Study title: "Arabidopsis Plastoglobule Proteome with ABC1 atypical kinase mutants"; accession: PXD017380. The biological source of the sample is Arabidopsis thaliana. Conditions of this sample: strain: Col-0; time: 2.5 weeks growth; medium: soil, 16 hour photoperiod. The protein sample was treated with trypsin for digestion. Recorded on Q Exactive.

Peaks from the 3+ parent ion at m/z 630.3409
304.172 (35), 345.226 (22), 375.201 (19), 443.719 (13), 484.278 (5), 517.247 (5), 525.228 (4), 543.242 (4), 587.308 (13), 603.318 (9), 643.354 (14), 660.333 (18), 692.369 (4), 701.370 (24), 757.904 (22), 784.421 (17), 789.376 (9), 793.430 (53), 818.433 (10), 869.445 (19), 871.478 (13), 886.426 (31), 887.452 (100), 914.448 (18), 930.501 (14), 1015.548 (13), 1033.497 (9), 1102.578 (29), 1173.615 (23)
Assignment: FK[+27.9949]ALDLASKPEGTGTPTK (prob. 85%); none of these (prob. 15%)
Monoisotopic mass: 1887.9942 Da | Precursor error: +3.5 ppm | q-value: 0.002 | Order not fixed by the main ion series: P10-G12, T13-K18
Explained peaks: {"887.452": "y9", "793.430": "y16²⁺", "304.172": "b2", "1102.578": "y11", "701.370": "y14²⁺", "1173.615": "y12", "757.904": "y15²⁺", "375.201": "b3", "869.445": "y9-H2O", "784.421": "y16-H2O²⁺", "643.354": "b12²⁺", "871.478": "y17²⁺", "587.308": "y12²⁺", "1015.548": "y10", "603.318": "b5", "692.369": "y14-H2O²⁺", "543.242": "internal PEGTGT"}